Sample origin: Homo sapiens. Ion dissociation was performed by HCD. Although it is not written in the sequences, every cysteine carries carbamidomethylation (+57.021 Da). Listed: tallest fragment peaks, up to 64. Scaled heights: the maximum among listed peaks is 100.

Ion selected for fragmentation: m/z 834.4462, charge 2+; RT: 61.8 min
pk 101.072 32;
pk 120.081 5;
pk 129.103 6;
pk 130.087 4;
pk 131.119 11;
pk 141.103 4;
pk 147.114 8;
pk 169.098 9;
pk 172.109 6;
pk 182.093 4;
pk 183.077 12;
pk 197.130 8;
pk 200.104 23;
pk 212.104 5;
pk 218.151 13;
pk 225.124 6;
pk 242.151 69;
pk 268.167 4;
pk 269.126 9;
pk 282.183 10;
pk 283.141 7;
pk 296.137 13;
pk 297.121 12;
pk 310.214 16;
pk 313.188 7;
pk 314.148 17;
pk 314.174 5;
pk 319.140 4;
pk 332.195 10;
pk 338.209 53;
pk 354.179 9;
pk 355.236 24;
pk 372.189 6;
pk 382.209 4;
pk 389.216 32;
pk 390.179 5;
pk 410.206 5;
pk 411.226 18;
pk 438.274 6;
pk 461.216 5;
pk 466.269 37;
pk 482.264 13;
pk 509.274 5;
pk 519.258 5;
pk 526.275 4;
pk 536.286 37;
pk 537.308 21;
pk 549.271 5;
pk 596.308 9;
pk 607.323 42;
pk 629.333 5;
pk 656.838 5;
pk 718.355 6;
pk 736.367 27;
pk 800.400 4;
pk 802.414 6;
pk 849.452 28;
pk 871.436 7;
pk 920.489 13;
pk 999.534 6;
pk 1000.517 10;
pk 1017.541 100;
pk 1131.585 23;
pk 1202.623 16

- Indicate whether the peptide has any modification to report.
  Yes, as follows: cyclisation to pyroglutamate on the N-terminus.

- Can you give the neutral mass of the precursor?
  Result 1666.878 Da; calc: (m/z − 1.00728) × 2.

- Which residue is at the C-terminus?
  Residue: lysine (K).

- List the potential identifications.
  #1 (pyro)-QIIQANPALEAFGNAK | near certain, 99%

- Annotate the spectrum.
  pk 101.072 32 immonium Q;
pk 120.081 5 immonium F;
pk 129.103 6 y1-H2O;
pk 130.087 4 y1-NH3;
pk 131.119 11 unknown;
pk 141.103 4 int(PA-CO);
pk 147.114 8 y1;
pk 169.098 9 int(PA);
pk 172.109 6 int(QA-CO);
pk 182.093 4 unknown;
pk 183.077 12 unknown;
pk 197.130 8 a2;
pk 200.104 23 int(QA);
pk 212.104 5 int(NP);
pk 218.151 13 y2;
pk 225.124 6 b2;
pk 242.151 69 int(IQ);
pk 268.167 4 unknown;
pk 269.126 9 unknown;
pk 282.183 10 int(PAL);
pk 283.141 7 int(ANP);
pk 296.137 13 unknown;
pk 297.121 12 unknown;
pk 310.214 16 a3;
pk 313.188 7 int(IQA);
pk 314.148 17 int(QAN);
pk 314.174 5 int(ALE);
pk 319.140 4 int(FGN);
pk 332.195 10 y3;
pk 338.209 53 b3;
pk 354.179 9 int(ANPA);
pk 355.236 24 int(IIQ);
pk 372.189 6 y4-NH3;
pk 382.209 4 unknown;
pk 389.216 32 y4;
pk 390.179 5 int(AFGN);
pk 410.206 5 unknown;
pk 411.226 18 int(PALE);
pk 438.274 6 a4;
pk 461.216 5 unknown;
pk 466.269 37 b4;
pk 482.264 13 int(PALEA);
pk 509.274 5 y10^2+;
pk 519.258 5 y5-NH3;
pk 526.275 4 unknown;
pk 536.286 37 y5;
pk 537.308 21 b5;
pk 549.271 5 unknown;
pk 596.308 9 unknown;
pk 607.323 42 y6;
pk 629.333 5 int(PALEAF);
pk 656.838 5 y13-H2O^2+;
pk 718.355 6 y7-H2O;
pk 736.367 27 y7;
pk 800.400 4 unknown;
pk 802.414 6 b8-NH3;
pk 849.452 28 y8;
pk 871.436 7 unknown;
pk 920.489 13 y9;
pk 999.534 6 y10-H2O;
pk 1000.517 10 y10-NH3;
pk 1017.541 100 y10;
pk 1131.585 23 y11;
pk 1202.623 16 y12